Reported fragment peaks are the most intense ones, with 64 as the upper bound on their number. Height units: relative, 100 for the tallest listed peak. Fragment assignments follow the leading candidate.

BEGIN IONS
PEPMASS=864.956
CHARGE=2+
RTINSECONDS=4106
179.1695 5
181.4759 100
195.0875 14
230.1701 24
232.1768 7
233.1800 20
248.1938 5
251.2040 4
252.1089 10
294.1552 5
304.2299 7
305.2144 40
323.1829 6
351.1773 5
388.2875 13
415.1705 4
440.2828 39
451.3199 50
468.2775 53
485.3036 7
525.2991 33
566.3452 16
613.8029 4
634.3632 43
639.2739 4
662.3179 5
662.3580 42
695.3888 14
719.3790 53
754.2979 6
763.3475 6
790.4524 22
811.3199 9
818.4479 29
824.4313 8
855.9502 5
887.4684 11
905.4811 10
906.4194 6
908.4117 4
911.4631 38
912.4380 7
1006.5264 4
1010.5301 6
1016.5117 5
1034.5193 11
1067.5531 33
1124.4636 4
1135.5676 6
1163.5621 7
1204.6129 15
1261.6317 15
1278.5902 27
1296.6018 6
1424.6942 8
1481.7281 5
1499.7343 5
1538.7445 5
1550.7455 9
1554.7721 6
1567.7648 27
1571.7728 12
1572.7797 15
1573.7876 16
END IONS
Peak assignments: 719.3790: b_4, 468.2775: b_1, 451.3199: y_1, 634.3632: a_3, 662.3580: b_3, 305.2144: intact tag, 440.2828: a_1, 911.4631: y_5, 525.2991: b_2, 1067.5531: y_7, 818.4479: b_5, 1278.5902: b_9, 790.4524: a_5, 566.3452: y_2, 1204.6129: y_8, 1261.6317: y_9, 195.0875: internal GH, 695.3888: y_3, 1034.5193: b_7, 887.4684: b_6-H2O, 252.1089: internal GHG, 905.4811: b_6, 824.4313: y_4, 1163.5621: b_8, 1010.5301: y_6, 1135.5676: a_8, 351.1773: internal GHGV, 1016.5117: b_7-H2O, 294.1552: internal HGV, 855.9502: precursor-H2O++, 1006.5264: a_7
Plausible peptides:
* [TMTpro]-YGHGVSEEDK[TMTpro] (very high, 99%)
Elemental formula: C63[13C]14H119N15[15N]4O25 | Theoretical neutral mass: 1727.8976 Da | Intensity explained: 64% | Bonds covered: 9 of 9 | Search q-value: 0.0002 | Measured neutral mass: 1727.897 Da | Stretches of unproven order: none

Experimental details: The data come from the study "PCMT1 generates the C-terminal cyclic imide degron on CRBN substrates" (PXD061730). The study covers Homo sapiens and Mus musculus. Conditions of this sample: run type: fraction series; material: hippocampus; tmt channels: wild type and Crbn knockout mice (4 each); fraction: 10. Protease used: trypsin. Peptides were fragmented with HCD and the spectra were recorded on Orbitrap Eclipse.